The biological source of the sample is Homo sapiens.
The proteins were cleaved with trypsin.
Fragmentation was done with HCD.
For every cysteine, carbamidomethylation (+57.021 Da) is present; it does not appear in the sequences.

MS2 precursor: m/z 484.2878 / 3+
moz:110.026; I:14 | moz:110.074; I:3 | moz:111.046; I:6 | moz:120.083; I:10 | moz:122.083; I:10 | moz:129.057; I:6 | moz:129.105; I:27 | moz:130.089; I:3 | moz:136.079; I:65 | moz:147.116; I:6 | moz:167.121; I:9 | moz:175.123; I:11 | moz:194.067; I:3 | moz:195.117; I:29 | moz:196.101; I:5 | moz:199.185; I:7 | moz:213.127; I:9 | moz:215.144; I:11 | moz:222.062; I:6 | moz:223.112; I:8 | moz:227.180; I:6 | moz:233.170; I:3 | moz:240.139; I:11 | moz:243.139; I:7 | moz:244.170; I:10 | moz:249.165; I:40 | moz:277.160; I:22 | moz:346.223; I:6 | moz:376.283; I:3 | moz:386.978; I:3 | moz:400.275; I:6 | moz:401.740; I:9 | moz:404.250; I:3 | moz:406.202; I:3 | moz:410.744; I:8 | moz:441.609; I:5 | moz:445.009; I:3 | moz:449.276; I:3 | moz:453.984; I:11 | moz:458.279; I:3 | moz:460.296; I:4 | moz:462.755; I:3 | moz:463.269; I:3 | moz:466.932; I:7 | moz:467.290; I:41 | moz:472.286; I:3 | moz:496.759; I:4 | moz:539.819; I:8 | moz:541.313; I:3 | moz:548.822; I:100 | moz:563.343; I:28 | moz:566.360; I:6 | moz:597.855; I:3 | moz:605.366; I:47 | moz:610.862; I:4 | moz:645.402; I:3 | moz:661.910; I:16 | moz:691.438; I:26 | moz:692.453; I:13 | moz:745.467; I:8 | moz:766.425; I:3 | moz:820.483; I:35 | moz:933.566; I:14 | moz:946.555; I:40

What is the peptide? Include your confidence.
1. QLLYLEKYRPK | 99%

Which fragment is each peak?
129.105 is y1-H2O, 130.089 is y1-NH3, 136.079 is immonium Y, 147.116 is y1, 244.170 is y2, 346.223 is y5(2+), 400.275 is y3, 401.740 is y6-H2O(2+), 406.202 is internal YLE, 410.744 is y6(2+), 441.609 is y10(3+), 458.279 is y7-H2O(2+), 467.290 is y7(2+), 539.819 is y8-H2O(2+), 548.822 is y8(2+), 563.343 is y4, 605.366 is y9(2+), 661.910 is y10(2+), 691.438 is y5, 820.483 is y6, 933.566 is y7